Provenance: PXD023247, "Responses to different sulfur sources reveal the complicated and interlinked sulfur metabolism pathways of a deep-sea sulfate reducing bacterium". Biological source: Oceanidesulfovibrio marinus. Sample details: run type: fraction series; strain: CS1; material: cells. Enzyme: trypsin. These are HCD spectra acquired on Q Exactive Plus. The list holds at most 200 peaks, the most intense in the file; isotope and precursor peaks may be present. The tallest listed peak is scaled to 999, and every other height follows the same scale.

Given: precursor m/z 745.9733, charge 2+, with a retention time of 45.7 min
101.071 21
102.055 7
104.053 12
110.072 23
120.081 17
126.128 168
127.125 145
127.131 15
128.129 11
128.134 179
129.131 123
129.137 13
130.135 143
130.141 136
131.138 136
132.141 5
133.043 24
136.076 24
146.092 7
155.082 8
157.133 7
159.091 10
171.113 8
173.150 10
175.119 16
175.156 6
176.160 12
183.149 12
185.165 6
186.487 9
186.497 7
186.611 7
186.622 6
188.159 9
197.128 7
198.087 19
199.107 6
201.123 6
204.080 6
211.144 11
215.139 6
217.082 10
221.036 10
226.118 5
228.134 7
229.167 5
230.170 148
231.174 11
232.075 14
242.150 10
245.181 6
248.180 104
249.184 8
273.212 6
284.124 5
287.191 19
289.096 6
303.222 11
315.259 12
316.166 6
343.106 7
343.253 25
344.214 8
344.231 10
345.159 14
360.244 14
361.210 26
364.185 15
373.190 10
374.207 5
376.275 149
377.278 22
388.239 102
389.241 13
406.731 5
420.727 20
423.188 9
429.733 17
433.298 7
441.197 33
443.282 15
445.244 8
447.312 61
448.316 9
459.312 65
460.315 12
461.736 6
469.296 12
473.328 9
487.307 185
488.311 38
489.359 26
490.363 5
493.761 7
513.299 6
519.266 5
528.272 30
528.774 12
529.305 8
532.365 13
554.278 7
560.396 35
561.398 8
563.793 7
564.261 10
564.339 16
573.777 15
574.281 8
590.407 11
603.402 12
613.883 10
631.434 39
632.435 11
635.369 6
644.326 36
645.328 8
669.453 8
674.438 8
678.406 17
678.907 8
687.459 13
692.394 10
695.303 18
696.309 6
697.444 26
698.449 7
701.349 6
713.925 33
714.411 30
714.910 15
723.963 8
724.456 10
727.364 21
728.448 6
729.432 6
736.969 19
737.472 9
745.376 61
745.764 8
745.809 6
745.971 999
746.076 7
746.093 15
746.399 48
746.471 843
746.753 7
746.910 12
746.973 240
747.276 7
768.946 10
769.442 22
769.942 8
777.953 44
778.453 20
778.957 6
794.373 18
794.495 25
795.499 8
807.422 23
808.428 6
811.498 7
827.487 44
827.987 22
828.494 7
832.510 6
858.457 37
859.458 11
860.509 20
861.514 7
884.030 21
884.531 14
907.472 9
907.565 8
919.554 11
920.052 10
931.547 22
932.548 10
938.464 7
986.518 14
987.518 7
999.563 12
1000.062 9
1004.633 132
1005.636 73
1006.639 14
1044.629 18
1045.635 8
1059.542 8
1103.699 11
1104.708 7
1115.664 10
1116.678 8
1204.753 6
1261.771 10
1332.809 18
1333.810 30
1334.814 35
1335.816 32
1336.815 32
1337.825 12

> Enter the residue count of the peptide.
Peptide length = 10 residues.

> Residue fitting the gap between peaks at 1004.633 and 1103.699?
Subtraction gives 99.066, which matches the residue mass of valine (V) (99.068).

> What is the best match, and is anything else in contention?
[+229.1629]-GTVPLYALAK[+229.1629] (99%)

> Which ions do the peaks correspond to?
mz,ion
376.28,y1
447.31,y2
560.40,y3
631.43,y4
794.50,y5
1004.63,y7
1103.70,y8
1204.75,y9
287.19,b1
388.24,b2
487.31,b3
697.44,b5
860.51,b6
931.55,b7
1044.63,b8
1115.66,b9
469.30,b3-H2O
360.24,a2
459.31,a3
669.45,a5
832.51,a6
736.97,precursor-H2O++
745.97,precursor++
374.21,internal PLY
445.24,internal PLYA
136.08,Imm-Y
230.17,cleaved tag
126.13,tag reporter
127.13,tag reporter
127.13,tag reporter
128.13,tag reporter
128.13,tag reporter
129.13,tag reporter
129.14,tag reporter
130.14,tag reporter
130.14,tag reporter
131.14,tag reporter
132.14,tag reporter iso1
231.17,cleaved tag iso1
377.28,y1 iso1
389.24,b2 iso1
448.32,y2 iso1
460.32,a3 iso1
488.31,b3 iso1
561.40,y3 iso1
632.44,y4 iso1
698.45,b5 iso1
737.47,precursor-H2O++ iso1
795.50,y5 iso1
861.51,b6 iso1
932.55,b7 iso1
1005.64,y7 iso1
1006.64,y7 iso2
1045.64,b8 iso1
1104.71,y8 iso1

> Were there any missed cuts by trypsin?
None were missed.

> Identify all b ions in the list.
b1, b2, b3, b5, b6, b7, b8 and b9.

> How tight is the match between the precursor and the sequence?
We calculate m/z 745.9710, so the error is +3.1 ppm.

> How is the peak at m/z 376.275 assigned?
m/z 376.275 is y1: the last residue (K), charge 1+.